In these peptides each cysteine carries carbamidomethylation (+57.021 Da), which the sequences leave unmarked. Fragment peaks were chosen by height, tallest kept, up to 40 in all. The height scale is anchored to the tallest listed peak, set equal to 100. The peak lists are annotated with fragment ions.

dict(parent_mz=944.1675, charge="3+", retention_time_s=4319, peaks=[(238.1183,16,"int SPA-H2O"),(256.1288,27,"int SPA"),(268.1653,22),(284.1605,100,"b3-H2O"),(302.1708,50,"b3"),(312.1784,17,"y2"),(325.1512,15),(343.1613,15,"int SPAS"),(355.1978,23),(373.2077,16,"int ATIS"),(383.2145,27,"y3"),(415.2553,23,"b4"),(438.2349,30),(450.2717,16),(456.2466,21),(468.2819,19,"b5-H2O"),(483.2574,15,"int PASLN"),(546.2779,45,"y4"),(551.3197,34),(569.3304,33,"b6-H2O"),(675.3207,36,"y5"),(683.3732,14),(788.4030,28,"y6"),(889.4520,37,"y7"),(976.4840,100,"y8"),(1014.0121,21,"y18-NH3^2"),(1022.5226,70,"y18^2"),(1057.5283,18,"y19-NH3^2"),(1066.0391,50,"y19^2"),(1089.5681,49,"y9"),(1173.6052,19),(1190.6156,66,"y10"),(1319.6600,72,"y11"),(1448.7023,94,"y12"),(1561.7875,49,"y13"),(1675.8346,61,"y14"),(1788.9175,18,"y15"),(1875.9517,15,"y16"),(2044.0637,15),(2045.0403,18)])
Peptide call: TSIIATISPASLNLEETLSTLEYAHR (near certain)
Mods: none; Chemical formula: C124H204N32O43; Error: +1.6 ppm; Intensity explained: 84%; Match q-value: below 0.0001; Source protein: Kinesin-like protein KIF11 (KIF11, P52732); Residues: 330-355; Neutral mass: 2829.481 Da

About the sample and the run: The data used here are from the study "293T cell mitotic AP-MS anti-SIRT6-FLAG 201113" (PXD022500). The sample was sourced from Homo sapiens. Experimental condition: strain: HEK293T; material: cells; treatment: paclitaxel (mitotic arrest); time: mitosis; medium: DMEM with 10% fetal bovine serum; extract: anti-FLAG immunoprecipitation, in-gel digest. The digesting enzyme was trypsin. The peptide ions were fragmented by HCD; the mass spectrometer was Q Exactive HF.